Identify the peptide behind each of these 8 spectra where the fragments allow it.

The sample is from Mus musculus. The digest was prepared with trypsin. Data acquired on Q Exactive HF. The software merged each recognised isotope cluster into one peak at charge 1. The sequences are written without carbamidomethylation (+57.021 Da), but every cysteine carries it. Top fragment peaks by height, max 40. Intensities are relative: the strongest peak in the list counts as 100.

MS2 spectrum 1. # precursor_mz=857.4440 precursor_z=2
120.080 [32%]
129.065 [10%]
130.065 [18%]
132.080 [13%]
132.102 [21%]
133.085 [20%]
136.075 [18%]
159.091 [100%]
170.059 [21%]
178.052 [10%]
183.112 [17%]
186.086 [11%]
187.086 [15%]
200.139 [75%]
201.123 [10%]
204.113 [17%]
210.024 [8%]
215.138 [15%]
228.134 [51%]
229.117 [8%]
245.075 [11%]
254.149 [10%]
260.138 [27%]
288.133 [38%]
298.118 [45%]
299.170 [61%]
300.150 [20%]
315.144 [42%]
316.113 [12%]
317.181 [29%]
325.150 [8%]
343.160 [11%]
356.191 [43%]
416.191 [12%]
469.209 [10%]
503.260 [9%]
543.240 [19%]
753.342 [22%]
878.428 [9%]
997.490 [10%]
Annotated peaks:
132.102: y1 +L
317.181: y3 +QG
503.260: y4 +W
228.134: b2 +NI
356.191: b3 +Q
997.490: b9
299.170: y3-H2O
753.342: b7-NH3
200.139: a2
186.086: int AN
215.138: int LT
245.075: int DE
260.138: int TW-CO
288.133: int TW
315.144: int WQ
316.113: int DEA
343.160: int QVD
416.191: int TWQ
159.091: imm(W)
Suggested sequence: NIQVDEANLLTWQGL 90%
Formula: C76H120N20O25
Neutral mass: 1712.873 Da
Peptide ends: one end was not made by the enzyme

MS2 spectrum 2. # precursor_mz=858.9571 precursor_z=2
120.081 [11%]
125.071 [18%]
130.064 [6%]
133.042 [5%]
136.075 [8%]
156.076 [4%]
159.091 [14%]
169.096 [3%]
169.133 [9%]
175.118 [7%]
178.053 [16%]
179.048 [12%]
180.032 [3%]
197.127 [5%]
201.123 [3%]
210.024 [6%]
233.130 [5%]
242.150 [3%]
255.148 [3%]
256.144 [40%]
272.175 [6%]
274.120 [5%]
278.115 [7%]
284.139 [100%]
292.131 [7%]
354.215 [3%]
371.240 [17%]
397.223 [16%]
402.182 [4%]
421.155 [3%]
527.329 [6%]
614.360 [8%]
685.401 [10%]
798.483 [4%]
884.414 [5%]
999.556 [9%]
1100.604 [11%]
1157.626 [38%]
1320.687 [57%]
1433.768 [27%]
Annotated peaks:
175.118: y1 +R
371.240: y3 +PV
527.329: y5 +GV
614.360: y6 +S
685.401: y7 +A
798.483: y8 +L
999.556: y10 +SN
1100.604: y11 +T
1157.626: y12 +G
1320.687: y13 +Y
1433.768: y14 +I
284.139: b2 +PW
397.223: b3 +I
354.215: y3-NH3
256.144: a2
169.133: int VP-CO
197.127: int VP
136.075: imm(Y)
159.091: imm(W)
Suggested sequence: PWIYGTSNLASGVPVR 99%
Formula: C79H121N21O22
Neutral mass: 1715.900 Da

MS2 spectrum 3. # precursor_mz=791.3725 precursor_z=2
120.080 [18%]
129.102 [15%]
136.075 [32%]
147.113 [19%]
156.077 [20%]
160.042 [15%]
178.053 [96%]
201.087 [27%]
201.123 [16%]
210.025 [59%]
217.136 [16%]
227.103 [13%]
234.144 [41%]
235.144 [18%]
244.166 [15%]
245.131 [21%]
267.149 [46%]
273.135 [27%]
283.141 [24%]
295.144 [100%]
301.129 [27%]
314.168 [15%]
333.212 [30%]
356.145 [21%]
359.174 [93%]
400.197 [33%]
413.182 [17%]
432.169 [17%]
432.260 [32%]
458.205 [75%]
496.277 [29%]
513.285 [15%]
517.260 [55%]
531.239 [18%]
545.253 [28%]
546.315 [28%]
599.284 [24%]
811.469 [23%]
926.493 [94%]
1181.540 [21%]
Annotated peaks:
156.077: y1 +H
413.182: y3 +QE
599.284: y5 +SV
1181.540: y10
201.087: b2 +EA
314.168: b3 +L
Suggested sequence: EALSPEEVQSVQEH 65%
Neutral mass: 1580.730 Da

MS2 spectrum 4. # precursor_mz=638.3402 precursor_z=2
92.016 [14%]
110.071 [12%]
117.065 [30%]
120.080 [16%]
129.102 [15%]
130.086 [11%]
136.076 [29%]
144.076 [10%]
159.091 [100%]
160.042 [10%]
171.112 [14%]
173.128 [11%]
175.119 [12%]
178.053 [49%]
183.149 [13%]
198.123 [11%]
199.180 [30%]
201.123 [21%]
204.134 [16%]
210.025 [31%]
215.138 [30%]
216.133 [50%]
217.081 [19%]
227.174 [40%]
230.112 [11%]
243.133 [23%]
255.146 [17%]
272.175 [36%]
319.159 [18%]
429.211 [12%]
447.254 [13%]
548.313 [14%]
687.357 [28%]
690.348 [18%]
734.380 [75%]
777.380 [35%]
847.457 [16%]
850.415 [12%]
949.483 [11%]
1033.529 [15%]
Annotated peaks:
175.119: y1 +R
272.175: y2 +P
548.313: y4 +IY
734.380: y6 +GE
847.457: y7 +I
1033.529: y8 +W
243.133: b2 +LE
429.211: b3 +W
255.146: y2-NH3
215.138: a2
136.076: imm(Y)
159.091: imm(W)
Suggested sequence: LEWIGEIYPR 99%
Formula: C61H90N14O16
Neutral mass: 1274.666 Da
Peptide ends: one end was not made by the enzyme

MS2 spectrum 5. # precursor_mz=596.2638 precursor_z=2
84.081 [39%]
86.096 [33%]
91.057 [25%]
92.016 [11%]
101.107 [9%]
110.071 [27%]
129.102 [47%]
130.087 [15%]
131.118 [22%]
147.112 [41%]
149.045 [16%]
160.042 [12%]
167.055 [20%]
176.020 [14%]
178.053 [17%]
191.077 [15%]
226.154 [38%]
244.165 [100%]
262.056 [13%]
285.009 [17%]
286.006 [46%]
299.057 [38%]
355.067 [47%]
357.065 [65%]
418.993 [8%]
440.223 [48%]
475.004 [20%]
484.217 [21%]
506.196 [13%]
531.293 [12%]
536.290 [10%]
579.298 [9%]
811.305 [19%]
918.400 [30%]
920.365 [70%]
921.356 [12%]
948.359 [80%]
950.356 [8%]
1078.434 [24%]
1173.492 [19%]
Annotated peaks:
147.112: y1 +K
244.165: y2 +P
918.400: y8
1078.434: y9 +C
811.305: b7
948.359: b8 +H
129.102: y1-H2O
130.087: y1-NH3
226.154: y2-H2O
920.365: a8
84.081: imm(K-NH3)
86.096: imm(L/I)
101.107: imm(K)
110.071: imm(H)
Suggested sequence: LCSEQGNHPK with a sodium ion in place of a proton (+21.982 Da) (unlocalised) 90%
Neutral mass: 1190.513 Da

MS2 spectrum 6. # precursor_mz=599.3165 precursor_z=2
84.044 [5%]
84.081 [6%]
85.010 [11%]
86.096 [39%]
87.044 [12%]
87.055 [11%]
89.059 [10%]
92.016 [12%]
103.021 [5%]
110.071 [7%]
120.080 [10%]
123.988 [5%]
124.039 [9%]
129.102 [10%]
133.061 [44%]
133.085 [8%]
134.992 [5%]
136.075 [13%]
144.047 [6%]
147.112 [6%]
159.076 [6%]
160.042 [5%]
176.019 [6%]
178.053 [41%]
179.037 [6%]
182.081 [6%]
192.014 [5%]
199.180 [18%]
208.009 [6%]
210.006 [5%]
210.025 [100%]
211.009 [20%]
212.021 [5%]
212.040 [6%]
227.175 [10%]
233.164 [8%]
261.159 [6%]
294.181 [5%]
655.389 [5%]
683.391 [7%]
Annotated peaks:
133.061: y1 +N
227.175: b2 +LL
683.391: b6
199.180: a2
655.389: a6
84.044: imm(E-H2O)
86.096: imm(L/I)
87.055: imm(N)
110.071: imm(H)
136.075: imm(Y)
Suggested sequence: LLVGHYPEGVN 40%
Neutral mass: 1196.618 Da

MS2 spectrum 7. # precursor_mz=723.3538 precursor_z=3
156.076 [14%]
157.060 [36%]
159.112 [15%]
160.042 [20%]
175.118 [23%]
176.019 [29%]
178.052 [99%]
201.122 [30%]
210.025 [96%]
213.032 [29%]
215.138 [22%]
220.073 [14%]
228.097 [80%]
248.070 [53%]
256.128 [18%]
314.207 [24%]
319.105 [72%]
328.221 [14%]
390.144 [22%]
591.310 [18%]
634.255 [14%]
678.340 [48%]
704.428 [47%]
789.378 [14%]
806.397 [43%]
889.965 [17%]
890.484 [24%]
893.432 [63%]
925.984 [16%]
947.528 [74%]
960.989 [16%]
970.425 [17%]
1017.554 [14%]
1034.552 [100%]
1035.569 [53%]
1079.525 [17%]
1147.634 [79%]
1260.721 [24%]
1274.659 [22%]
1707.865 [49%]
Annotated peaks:
175.118: y1 +R
591.310: y5
678.340: y6 +S
806.397: y7 +Q
893.432: y8 +S
1079.525: y10 +SV
789.378: y7-NH3
970.425: b9-H2O
Suggested sequence: QPTCTELASVSVSQSSSLER selected as M+2 90%
Formula: C87H148N26O36S
Neutral mass: 2167.040 Da (M+2 peak)

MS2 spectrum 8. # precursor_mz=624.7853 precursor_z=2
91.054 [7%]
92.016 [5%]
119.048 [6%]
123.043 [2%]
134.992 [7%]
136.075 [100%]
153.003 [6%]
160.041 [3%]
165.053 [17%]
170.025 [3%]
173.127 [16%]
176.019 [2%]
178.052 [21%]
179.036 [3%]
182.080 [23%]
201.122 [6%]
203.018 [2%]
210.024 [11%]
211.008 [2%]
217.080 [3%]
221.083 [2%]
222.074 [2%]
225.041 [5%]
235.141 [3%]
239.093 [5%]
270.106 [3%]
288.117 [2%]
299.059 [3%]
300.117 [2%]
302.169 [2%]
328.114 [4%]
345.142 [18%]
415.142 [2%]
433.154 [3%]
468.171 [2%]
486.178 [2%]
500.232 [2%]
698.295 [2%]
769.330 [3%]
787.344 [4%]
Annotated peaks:
182.080: y1 +Y
345.142: y2 +Y
201.122: b2 +SL
302.169: b3 +T
500.232: b5-H2O
787.344: b8-H2O
173.127: a2
217.080: int SE
270.106: int DTA-H2O
288.117: int DTA
433.154: int TSED
136.075: imm(Y)
Suggested sequence: SLTSEDTAVYY 50%
Neutral mass: 1247.556 Da